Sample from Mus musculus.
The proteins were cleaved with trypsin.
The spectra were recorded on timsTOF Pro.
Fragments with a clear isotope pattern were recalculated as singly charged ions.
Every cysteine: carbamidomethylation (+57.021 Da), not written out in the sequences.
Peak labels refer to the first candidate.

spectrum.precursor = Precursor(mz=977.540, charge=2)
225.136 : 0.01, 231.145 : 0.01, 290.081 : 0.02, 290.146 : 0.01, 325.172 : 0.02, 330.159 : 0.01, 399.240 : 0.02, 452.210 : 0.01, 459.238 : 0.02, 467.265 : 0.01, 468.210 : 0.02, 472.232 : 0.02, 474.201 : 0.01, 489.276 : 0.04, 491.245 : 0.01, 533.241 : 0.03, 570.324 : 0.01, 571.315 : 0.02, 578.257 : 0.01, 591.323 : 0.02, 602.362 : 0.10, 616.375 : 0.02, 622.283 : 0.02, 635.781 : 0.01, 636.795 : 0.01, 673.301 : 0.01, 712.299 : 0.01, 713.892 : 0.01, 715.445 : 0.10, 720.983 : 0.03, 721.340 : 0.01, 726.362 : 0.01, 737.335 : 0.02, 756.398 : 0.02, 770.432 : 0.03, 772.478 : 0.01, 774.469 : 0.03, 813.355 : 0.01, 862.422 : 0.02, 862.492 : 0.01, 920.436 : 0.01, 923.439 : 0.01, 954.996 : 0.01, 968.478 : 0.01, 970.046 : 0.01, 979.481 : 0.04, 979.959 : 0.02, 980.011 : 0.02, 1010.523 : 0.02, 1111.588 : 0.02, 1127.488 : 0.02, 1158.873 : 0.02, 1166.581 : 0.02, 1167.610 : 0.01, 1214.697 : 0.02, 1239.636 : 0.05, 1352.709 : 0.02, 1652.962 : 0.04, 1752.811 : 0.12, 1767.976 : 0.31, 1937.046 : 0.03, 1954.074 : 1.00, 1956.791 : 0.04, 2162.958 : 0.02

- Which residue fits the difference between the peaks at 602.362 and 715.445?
  The gap is 113.083, which matches leucine or isoleucine (L/I), residue mass 113.084.

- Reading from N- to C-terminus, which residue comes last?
  Alanine [A].

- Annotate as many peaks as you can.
  1010.52 (y9); 1111.59 (y10 +T); 1239.64 (y12 +GA); 1352.71 (y13 +I); 489.28 (b4); 602.36 (b5 +I); 715.45 (b6 +I); 772.48 (b7 +G); 1214.70 (b11); 713.89 (b13^2+ +PD); 770.43 (b14^2+ +I); 1652.96 (b15 +I); 1767.98 (b16 +D); 225.14 (b2-H2O); 1954.07 (precursor)

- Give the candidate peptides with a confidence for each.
  KNVFIIGATNRPDIIDPA
Estimated confidence: high
Next best: nothing close

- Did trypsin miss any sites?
  The missed-cleavage count is 1, with no cut after K1.